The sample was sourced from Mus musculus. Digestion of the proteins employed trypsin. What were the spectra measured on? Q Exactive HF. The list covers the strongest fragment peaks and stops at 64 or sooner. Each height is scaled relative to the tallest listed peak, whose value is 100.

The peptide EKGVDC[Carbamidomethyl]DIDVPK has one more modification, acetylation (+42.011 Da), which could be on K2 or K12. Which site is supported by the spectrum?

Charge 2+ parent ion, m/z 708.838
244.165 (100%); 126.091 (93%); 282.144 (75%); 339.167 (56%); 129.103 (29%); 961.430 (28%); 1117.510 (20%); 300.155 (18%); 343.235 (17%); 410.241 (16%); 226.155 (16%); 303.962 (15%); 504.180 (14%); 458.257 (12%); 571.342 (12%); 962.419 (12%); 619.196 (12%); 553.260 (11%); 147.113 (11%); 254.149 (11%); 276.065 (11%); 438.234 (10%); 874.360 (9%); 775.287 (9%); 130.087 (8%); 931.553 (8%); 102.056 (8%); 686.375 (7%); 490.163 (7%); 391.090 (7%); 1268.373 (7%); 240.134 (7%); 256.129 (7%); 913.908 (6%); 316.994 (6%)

y2 at 244.165, y8 at 961.430 and y10 at 1117.510: consistent with K2, not with K12. So it is K2: EK[Acetyl]GVDC[Carbamidomethyl]DIDVPK.

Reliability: high
Annotation: y1 at 147.113, y2 at 244.165, y3 at 343.235, y4 at 458.257, y5 at 571.342, y6 at 686.375, y8 at 961.430, y10 at 1117.510, b2 at 300.155, y1-H2O at 129.103, y1-NH3 at 130.087, y2-H2O at 226.155, b2-H2O at 282.144, b3-H2O at 339.167, b4-H2O at 438.234, b5-H2O at 553.260, a1 at 102.056, internal-DC[Carbamidomethyl] at 276.065, internal-DC[Carbamidomethyl]D at 391.090, internal-VDC[Carbamidomethyl]D at 490.163, internal-DC[Carbamidomethyl]DI at 504.180, imm(K(ac)-NH3) at 126.091